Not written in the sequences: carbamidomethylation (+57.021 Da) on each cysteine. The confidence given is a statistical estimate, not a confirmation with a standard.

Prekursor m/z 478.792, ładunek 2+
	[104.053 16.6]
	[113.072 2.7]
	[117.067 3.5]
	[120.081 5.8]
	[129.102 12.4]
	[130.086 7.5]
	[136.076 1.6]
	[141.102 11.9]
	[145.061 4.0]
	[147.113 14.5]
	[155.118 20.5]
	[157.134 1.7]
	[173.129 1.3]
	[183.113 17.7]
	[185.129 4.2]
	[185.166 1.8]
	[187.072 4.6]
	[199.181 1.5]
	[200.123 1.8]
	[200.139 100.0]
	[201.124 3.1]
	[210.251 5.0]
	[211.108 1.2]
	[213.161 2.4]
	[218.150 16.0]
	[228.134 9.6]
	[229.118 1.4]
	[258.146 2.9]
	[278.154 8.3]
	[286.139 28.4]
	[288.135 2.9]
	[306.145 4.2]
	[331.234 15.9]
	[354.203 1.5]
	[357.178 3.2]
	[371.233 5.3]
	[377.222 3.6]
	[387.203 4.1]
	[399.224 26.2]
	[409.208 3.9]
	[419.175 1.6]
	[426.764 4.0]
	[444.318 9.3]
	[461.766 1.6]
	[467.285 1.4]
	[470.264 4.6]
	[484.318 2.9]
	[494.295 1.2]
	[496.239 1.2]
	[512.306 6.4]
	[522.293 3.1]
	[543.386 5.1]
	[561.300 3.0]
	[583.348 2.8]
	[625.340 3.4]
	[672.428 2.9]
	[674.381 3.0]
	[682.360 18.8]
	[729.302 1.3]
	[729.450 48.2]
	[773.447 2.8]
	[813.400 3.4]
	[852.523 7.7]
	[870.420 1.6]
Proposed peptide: NIGEVIIAK (confidence 99%)
PTMs: none
Molecular formula: C43H77N11O13
Calculated monoisotopic mass: 955.5702 Da
Share of listed intensity explained: 60%
Cleavages seen: 7 of 8
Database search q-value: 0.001
Protein: Replicative DNA helicase (dnaC, Q181Q8)
Position in protein: 407-415
Residues the ladder does not order: N1-I2
Peak assignments: 129.102: y1-H2O+; 130.086: y1-NH3+; 147.113: y1+; 157.134: internal-IA-CO; 185.129: internal-IA; 185.166: internal-VI-CO; 187.072: internal-GE; 200.139: a2+; 201.124: y2-NH3+; 211.108: b2-NH3+; 213.161: internal-VI; 218.150: y2+; 228.134: b2+; 229.118: internal-EV; 286.139: internal-GEV; 331.234: y3+; 399.224: internal-IGEV; 444.318: y4+; 496.239: b5-NH3+; 543.386: y5+; 672.428: y6+; 729.450: y7+
Probably mixed in: SGMGFTVMK/2 at m/z 479.23, with 145.061: b2+; 278.154: y2+; 377.222: y3+; 625.340: y5+; 682.360: y6+; 813.400: y7+; 870.420: y8+

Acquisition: Organism(s): Clostridioides difficile 630. The sample: strain: 630; material: spores; extract: total spore proteins, urea 8 M. Digest: trypsin. Fragment spectra were generated by HCD and measured on Q Exactive HF.